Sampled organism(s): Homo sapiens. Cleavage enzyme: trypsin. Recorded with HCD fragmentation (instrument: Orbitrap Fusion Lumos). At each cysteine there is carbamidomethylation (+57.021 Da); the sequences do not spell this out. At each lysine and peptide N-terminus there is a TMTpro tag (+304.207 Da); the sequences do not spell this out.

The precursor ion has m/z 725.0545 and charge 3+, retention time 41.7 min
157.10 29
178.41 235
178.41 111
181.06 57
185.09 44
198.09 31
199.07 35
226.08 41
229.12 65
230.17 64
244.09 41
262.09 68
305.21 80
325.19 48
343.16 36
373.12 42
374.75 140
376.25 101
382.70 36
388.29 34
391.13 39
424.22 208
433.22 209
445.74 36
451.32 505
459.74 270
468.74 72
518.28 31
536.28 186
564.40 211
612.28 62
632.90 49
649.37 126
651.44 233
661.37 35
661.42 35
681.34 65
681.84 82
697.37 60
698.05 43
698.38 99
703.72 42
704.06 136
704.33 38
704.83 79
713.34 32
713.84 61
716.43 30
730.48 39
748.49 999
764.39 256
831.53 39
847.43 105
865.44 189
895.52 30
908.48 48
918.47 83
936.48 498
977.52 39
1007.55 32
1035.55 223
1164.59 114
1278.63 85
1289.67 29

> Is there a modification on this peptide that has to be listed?
Yes: oxidation on M10.

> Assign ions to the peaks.
m/z 451.32: y(1)
m/z 564.40: y(2)
m/z 651.44: y(3)
m/z 748.49: y(4)
m/z 374.75: y(4)^2
m/z 895.52: y(5)
m/z 376.25: b(1)
m/z 536.28: b(2)
m/z 649.37: b(3)
m/z 764.39: b(4)
m/z 865.44: b(5)
m/z 936.48: b(6)
m/z 1035.55: b(7)
m/z 1164.59: b(8)
m/z 1278.63: b(9)
m/z 730.48: y(4)-18
m/z 831.53: y(5)-64
m/z 518.28: b(2)-18
m/z 847.43: b(5)-18
m/z 918.47: b(6)-18
m/z 908.48: a(6)
m/z 1007.55: a(7)
m/z 703.72: parent-64^3
m/z 157.10: internal-PS-28
m/z 185.09: internal-PS
m/z 226.08: internal-EN-18
m/z 229.12: internal-LD
m/z 244.09: internal-EN
m/z 262.09: internal-NM[+15.9949]
m/z 343.16: internal-VEN
m/z 373.12: internal-ENM[+15.9949]-18
m/z 391.13: internal-ENM[+15.9949]
m/z 305.21: whole tag

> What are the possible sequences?
1. ACLDTAVENM[+15.9949]PSLK | near certain